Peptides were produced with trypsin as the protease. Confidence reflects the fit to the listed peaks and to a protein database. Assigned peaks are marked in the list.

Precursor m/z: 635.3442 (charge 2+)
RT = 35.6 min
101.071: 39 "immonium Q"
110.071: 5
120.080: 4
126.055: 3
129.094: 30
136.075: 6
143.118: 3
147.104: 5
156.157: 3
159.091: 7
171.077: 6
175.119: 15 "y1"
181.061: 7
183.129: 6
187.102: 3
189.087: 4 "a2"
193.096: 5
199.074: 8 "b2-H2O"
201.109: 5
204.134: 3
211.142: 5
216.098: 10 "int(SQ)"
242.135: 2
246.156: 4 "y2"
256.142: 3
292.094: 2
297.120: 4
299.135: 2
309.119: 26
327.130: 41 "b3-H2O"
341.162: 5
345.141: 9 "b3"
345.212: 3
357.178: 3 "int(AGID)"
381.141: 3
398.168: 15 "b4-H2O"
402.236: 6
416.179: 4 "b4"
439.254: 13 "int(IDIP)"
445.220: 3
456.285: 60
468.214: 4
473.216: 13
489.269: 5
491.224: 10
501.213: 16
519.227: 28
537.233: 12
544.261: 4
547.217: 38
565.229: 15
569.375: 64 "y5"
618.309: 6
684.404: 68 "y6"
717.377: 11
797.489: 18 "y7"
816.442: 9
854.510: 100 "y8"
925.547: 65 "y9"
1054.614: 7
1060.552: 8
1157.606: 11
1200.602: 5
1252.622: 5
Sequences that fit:
* ESQAGIDIPLAR: firm
Calculated mass: 1268.6725 Da | Error: +1.1 ppm | Cleavages seen: 7 of 11 | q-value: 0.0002 | Measured neutral mass: 1268.674 Da | Stretches of unproven order: E1-Q3, I8-L10